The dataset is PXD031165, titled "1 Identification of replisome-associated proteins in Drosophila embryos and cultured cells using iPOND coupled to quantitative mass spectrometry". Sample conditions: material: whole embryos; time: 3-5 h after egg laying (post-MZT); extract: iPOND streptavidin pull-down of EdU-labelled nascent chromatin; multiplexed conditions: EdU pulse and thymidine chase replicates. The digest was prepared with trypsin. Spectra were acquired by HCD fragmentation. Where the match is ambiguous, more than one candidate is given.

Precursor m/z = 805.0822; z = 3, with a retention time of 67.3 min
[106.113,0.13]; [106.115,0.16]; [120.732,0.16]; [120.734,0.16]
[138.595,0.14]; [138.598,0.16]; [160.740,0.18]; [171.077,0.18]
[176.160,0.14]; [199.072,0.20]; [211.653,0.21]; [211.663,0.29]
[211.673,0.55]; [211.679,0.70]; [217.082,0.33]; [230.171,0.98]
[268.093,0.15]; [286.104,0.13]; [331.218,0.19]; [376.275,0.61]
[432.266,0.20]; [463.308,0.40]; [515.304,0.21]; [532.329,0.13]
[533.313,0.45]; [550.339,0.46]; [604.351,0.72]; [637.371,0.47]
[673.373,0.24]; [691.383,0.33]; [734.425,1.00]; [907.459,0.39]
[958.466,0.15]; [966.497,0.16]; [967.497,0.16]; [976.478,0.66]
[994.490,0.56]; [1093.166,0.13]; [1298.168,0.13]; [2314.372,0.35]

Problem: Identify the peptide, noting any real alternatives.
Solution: [TMT6plex]-TTTASDTSILTDENPSSSK[TMT6plex] (confidence 0.99)

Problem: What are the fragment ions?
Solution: 199.072 is internal DT-H2O | 217.082 is internal DT | 230.171 is cleaved tag | 331.218 is b1 | 376.275 is y1 | 432.266 is b2 | 463.308 is y2 | 515.304 is b3-H2O | 532.329 is y3-H2O | 533.313 is b3 | 550.339 is y3 | 604.351 is b4 | 637.371 is y4 | 673.373 is b5-H2O | 691.383 is b5 | 734.425 is y5 | 907.459 is b7 | 966.497 is a8 | 967.497 is a8 iso1 | 976.478 is b8-H2O | 994.490 is b8

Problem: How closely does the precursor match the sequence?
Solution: The theoretical value, m/z 805.0831, yields a relative error of -1.1 ppm.

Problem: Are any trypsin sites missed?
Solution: No site was missed.

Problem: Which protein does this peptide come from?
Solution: Su(Var)2-HP2, isoform A (Su(var)2-HP2, A1Z9S6), residues 982 to 1000.

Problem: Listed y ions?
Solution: y1, y2, y3, y4 and y5.